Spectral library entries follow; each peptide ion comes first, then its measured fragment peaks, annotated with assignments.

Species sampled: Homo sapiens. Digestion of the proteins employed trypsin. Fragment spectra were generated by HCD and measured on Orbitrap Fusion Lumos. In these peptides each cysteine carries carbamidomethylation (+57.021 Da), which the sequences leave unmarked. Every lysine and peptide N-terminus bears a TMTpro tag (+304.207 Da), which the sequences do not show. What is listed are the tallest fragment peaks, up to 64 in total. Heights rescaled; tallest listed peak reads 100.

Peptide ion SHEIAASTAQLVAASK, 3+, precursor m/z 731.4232
<pre>
(149.463 7)
(149.472 7)
(149.478 7)
(149.482 7)
(149.487 11)
(149.492 8)
(149.497 12)
(149.502 8)
(149.506 16)
(149.512 20)
(149.516 24)
(149.522 38)
(149.527 26)
(149.531 62)
(149.537 100)
(149.543 67)
(149.547 29)
(149.552 40)
(149.558 27)
(149.562 20)
(149.568 18)
(149.572 9)
(149.577 14)
(149.582 8)
(149.587 12)
(149.592 8)
(149.597 7)
(149.602 8)
(149.611 8)
(173.185 9)
(178.404 23)
(178.411 21)
(230.170 7)
(329.678 29) = b_3++
(372.222 9)
(386.220 24) = b_4++
(421.738 55) = b_5++
(451.320 40) = y_1
(457.257 53) = b_6++
(491.768 29) = b_7-H2O++
(500.773 20) = b_7++
(521.382 29)
(522.358 8)
(529.306 6) = b_2
(533.286 48)
(538.352 53) = y_2
(542.292 38) = b_8-H2O++
(577.810 42) = b_9-H2O++
(586.816 9) = b_9++
(595.328 20)
(609.389 55) = y_3
(641.840 6) = b_10-H2O++
(650.416 6)
(650.845 50) = b_10++
(658.348 17) = b_3
(661.421 13)
(680.427 73) = y_4
(707.387 22) = b_11++
(707.888 27) = b_11++ iso1
(771.432 19) = b_4
(779.495 36) = y_5
(842.470 17) = b_5
(892.579 10) = y_6
(913.507 19) = b_6
</pre>
Assignment confidence: 99%